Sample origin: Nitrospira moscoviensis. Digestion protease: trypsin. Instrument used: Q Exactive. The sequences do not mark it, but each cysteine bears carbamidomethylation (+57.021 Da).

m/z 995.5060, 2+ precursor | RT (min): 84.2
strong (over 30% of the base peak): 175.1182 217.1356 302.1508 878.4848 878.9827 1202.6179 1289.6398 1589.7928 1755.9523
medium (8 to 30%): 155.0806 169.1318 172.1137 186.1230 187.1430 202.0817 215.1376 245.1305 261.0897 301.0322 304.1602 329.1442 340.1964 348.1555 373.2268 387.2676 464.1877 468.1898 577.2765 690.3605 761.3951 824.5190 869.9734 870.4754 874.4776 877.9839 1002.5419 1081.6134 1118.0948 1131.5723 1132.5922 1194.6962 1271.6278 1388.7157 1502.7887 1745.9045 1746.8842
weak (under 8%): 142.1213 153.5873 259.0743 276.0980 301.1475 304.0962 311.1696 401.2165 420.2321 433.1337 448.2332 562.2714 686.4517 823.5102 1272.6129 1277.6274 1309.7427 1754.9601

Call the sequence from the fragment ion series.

The precursor appears at m/z 995.5060 with charge 2+; its neutral mass is 1988.997 Da.

y ions in order from the C-terminus, measured from water plus a proton (19.018):
y1 175.1182: +156.1004 = R
y2 304.1602: +129.0420 = E
y3 464.1877: +160.0275 = C(+57.02)
y4 577.2765: +113.0888 = L/I
y5 690.3605: +113.0840 = L/I
y6 761.3951: +71.0346 = A
y7 874.4776: +113.0825 = L/I
y8 1002.5419: +128.0643 = Q
y9 1131.5723: +129.0304 = E
y10 1202.6179: +71.0456 = A
y11 1289.6398: +87.0219 = S
y12 1388.7157: +99.0759 = V
y14 1589.7928: +201.0771 = a gap (could be N + S, in either order)
Delta mass, final y ion to intact peptide (MH+): 400.21 = an unread stretch

b ladder (N-terminus first), start = proton (1.007):
b2 245.1305: +244.1232 = a gap (could be F + P, or L/I + M, in either order)
b3 302.1508: +57.0203 = G
b4 401.2165: +99.0657 = V

Sequence with mass gaps: [244.1232 Da]GV[201.0771 Da]VSAEQLALLCER. Each L may be isoleucine.

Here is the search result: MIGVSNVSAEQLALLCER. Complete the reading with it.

244.1232: MI, 244.125 by calculation
201.0771: SN, 201.075 by calculation
Peptide mass: 1989.002 Da (calculated).

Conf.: 0.99
Explained peaks:
y11 1289.6398
b3 302.1508
a2 217.1356
y1 175.1182
y14 1589.7928
y10 1202.6179
y13 1502.7887
y8 1002.5419
y3 464.1877
b2 245.1305
y9 1131.5723
y6 761.3951
y4 577.2765
y12 1388.7157
y7 874.4776
y5 690.3605
a4 373.2268
int. AEQ 329.1442
int. SN 202.0817
y16 1745.9045
y11-H2O 1271.6278
y2 304.1602
int. VSN 301.1475
y11-NH3 1272.6129
b4 401.2165